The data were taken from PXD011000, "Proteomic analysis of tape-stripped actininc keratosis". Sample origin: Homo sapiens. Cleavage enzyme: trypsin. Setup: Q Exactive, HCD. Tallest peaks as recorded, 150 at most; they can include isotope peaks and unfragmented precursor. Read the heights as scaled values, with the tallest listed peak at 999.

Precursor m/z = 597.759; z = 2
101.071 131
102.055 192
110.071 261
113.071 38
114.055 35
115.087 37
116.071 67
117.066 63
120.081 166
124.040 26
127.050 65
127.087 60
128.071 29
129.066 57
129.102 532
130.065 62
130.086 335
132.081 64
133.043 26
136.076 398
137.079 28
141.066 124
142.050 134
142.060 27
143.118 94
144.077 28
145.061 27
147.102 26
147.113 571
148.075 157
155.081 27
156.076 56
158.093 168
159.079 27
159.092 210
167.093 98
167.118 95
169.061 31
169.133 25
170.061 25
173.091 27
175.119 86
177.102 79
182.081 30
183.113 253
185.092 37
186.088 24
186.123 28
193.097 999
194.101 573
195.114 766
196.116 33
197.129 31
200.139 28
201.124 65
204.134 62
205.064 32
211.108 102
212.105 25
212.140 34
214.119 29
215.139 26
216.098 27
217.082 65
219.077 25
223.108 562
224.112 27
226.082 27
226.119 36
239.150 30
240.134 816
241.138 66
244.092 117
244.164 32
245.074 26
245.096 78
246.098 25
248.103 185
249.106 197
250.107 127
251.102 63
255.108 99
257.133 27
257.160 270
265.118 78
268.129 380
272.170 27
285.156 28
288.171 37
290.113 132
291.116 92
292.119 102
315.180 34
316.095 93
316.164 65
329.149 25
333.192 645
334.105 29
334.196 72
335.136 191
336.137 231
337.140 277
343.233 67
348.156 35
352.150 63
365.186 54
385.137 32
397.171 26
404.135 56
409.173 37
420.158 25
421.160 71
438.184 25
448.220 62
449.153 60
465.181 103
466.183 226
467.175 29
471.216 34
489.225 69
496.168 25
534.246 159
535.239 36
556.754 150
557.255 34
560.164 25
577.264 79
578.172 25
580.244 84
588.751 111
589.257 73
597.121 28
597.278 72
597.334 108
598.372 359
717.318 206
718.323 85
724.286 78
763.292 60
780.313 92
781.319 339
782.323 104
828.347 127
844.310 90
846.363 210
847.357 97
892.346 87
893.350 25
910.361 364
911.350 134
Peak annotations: 333.192 is y2; 147.113 is y1; 129.102 is y1-H2O; 268.129 is b2-NH3; 910.361 is y7; 781.319 is y6; 130.086 is y1-NH3; 257.160 is a2; 159.092 is imm(W); 846.363 is y7-CH4SO; 717.318 is y6-CH4SO; 102.055 is imm(E); 158.093 is a1; 101.071 is imm(Q); 588.751 is precursor-H2O^2; 782.323 is y6 iso1; 316.095 is internal EGM(ox)-H2O; 844.310 is b7-H2O; 892.346 is y7-H2O; 718.323 is y6-CH4SO iso1; 577.264 is y4; 589.257 is precursor-H2O^2 iso1; 334.196 is y2 iso1; 316.164 is y2-NH3; 448.220 is y3; 315.180 is y2-H2O; 471.216 is b4; 334.105 is internal EGM(ox); 285.156 is b2; 397.171 is b3-NH3; 893.350 is y7-H2O iso1; 186.088 is b1
Rank 1: (cam)-QVEGM(ox)EDWK (likely)
Measured neutral mass: 1193.503 Da